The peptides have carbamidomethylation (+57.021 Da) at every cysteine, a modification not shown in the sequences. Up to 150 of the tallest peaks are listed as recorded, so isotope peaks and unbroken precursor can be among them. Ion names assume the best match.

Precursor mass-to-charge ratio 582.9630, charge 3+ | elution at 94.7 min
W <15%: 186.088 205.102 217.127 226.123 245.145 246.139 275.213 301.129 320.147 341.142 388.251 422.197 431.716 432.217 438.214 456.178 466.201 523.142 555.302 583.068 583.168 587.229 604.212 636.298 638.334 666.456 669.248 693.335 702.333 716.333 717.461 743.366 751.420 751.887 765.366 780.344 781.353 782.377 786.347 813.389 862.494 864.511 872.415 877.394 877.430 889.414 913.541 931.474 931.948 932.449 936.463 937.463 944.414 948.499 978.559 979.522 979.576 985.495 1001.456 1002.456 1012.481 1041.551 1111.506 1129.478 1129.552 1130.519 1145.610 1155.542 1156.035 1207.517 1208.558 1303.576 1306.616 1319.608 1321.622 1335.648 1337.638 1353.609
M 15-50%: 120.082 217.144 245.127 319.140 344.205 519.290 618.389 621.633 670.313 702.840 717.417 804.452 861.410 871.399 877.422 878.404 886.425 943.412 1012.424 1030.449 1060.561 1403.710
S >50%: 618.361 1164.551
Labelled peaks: 245.127 is b2, 344.205 is b3, 388.251 is y3, 519.290 is y4, 555.302 is b6, 618.361 is y5, 670.313 is b7, 693.335 is y14-H2O++, 702.333 is y14++, 717.417 is y6, 743.366 is y15-NH3++, 751.887 is y15++, 781.353 is b8-H2O, 804.452 is y7, 931.474 is y9-NH3, 943.412 is b10, 944.414 is b10 iso1, 948.499 is y9, 1012.424 is b11-H2O, 1030.449 is b11, 1111.506 is b12-H2O, 1306.616 is y13, 1403.710 is y14
Interpretation: IMVPGGDESGSVVMQLK
Assignment confidence: 99%
Runners-up: none in contention
Error: -1.2 ppm
Explained intensity: 28%
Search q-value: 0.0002
Protein match: Myoferlin (D915_000973, A0A4E0RXP6)
Residues: 582-598
Residues whose order the peaks leave open: I1-M2, S9-G10, Q15-K17

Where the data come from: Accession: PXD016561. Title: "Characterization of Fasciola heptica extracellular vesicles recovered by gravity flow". The sample is from Fasciola hepatica. Recorded for this sample: material: extracellular vesicles from excretory-secretory products; time: adult stage, 5 h culture; extract: gravity flow dialysis isolation. The digest was prepared with trypsin.